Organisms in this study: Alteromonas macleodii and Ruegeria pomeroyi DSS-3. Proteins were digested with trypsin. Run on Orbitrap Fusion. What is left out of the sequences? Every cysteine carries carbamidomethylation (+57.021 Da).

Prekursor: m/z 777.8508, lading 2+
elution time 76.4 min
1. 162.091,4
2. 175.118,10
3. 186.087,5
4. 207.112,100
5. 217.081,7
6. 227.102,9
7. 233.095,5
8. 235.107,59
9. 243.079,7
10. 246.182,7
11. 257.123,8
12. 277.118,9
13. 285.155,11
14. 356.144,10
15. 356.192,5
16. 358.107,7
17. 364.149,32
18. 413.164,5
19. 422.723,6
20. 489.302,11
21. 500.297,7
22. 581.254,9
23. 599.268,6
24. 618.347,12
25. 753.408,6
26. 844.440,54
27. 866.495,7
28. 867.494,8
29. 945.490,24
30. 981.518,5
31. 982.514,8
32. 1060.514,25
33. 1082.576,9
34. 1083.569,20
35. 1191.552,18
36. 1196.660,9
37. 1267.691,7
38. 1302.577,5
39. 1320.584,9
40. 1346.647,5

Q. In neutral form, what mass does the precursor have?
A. Neutral mass = 2 × (m/z − 1.00728) = 1553.687 Da.

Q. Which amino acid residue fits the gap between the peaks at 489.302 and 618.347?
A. The gap amounts to 129.045; the matching residue is glutamate (E) at residue mass 129.043.

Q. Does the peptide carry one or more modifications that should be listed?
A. Modifications to report: none.

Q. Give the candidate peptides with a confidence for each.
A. SFEMDTPEEGSVVK (confidence 0.99)

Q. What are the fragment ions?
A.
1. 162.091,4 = ?
2. 175.118,10 = ?
3. 186.087,5 = ?
4. 207.112,100 = a2
5. 217.081,7 = int(DT)
6. 227.102,9 = int(PE)
7. 233.095,5 = ?
8. 235.107,59 = b2
9. 243.079,7 = ?
10. 246.182,7 = y2
11. 257.123,8 = ?
12. 277.118,9 = int(FE)
13. 285.155,11 = ?
14. 356.144,10 = int(PEE)
15. 356.192,5 = ?
16. 358.107,7 = ?
17. 364.149,32 = b3
18. 413.164,5 = int(PEEG)
19. 422.723,6 = y8^2+
20. 489.302,11 = y5
21. 500.297,7 = ?
22. 581.254,9 = ?
23. 599.268,6 = int(PEEGSV)
24. 618.347,12 = y6
25. 753.408,6 = ?
26. 844.440,54 = y8
27. 866.495,7 = ?
28. 867.494,8 = ?
29. 945.490,24 = y9
30. 981.518,5 = ?
31. 982.514,8 = ?
32. 1060.514,25 = y10
33. 1082.576,9 = ?
34. 1083.569,20 = ?
35. 1191.552,18 = y11
36. 1196.660,9 = ?
37. 1267.691,7 = ?
38. 1302.577,5 = y12-18
39. 1320.584,9 = y12
40. 1346.647,5 = ?

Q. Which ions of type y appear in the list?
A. y2, y5, y6, y8, y9, y10, y11 and y12.

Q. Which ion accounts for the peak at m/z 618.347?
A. m/z 618.347 is y6: the last 6 residues (EGSVVK), charge 1+.

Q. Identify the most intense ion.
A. It is a2 at m/z 207.112: the first 2 residues (SF), charge 1+, minus CO.

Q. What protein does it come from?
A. 30S ribosomal protein S1 (rpsA, Q5LVA0, Ruegeria pomeroyi), residues 16 to 29.